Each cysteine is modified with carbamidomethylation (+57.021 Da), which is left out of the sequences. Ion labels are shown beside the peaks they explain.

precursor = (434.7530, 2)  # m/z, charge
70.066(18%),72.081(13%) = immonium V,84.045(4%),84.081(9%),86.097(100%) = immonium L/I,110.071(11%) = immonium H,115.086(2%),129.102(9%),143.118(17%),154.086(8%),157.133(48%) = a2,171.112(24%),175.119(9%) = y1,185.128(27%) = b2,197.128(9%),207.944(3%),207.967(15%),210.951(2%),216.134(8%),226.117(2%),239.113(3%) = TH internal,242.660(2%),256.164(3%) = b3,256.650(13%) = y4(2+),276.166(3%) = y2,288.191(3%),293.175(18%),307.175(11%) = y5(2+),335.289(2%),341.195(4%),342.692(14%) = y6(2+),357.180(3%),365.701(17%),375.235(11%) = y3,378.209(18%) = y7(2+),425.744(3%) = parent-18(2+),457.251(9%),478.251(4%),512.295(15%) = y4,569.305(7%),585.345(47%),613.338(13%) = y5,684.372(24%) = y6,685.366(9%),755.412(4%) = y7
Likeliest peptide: LAATHVTR
Confidence: 0.99
Molecular formula: C37H65N13O11; Calculated mass: 867.4926 Da; Precursor error: -1.4 ppm; From protein: Hydroxylase (RAM_04305, A0A9R0NRM4); Residues: 300-307; Taxon: Amycolatopsis mediterranei

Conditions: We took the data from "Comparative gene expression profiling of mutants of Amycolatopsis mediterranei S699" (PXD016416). Sample from Amycolatopsis mediterranei S699. Experimental condition: material: cells. Proteolytic enzyme: trypsin. Instrument = Q Exactive.